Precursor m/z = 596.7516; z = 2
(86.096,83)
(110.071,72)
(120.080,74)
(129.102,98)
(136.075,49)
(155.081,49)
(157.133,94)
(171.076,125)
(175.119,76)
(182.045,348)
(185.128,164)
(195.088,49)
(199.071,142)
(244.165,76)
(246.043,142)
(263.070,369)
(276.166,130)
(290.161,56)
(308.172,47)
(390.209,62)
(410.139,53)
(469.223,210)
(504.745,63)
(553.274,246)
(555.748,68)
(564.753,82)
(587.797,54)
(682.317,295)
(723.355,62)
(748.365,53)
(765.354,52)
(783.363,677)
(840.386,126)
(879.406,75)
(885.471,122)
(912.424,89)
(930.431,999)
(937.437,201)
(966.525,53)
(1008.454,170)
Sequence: DM[Oxidation]FTEYNTR
Certainty: 0.99
Other contenders: none found
Formula: C50H73N13O19S | Calculated mass: 1191.4866 Da | Precursor mass error: +1.7 ppm | Bonds covered: 7 of 8 | Protein match: Fumarate hydratase (TGME49_267330, S8EVV6) | Position in protein: 383-391 | Neutral mass: 1191.489 Da | Order taken from the database: D1-M2
Assignments: 930.431 y(7), 783.363 y(6), 263.070 b(2), 682.317 y(5), 553.274 y(4), 199.071 b(2)-64, 276.166 y(2), 912.424 y(7)-18, 564.753 precursor-64(2+), 175.119 y(1), 120.080 immonium F, 390.209 y(3), 410.139 b(3), 765.354 y(6)-18, 136.075 immonium Y

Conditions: Taxon: Toxoplasma gondii ME49. Experimental condition: strain: ME49; extract: in-gel tryptic digest. Proteins were subjected to digestion with trypsin. Note that the instrument was Orbitrap Eclipse.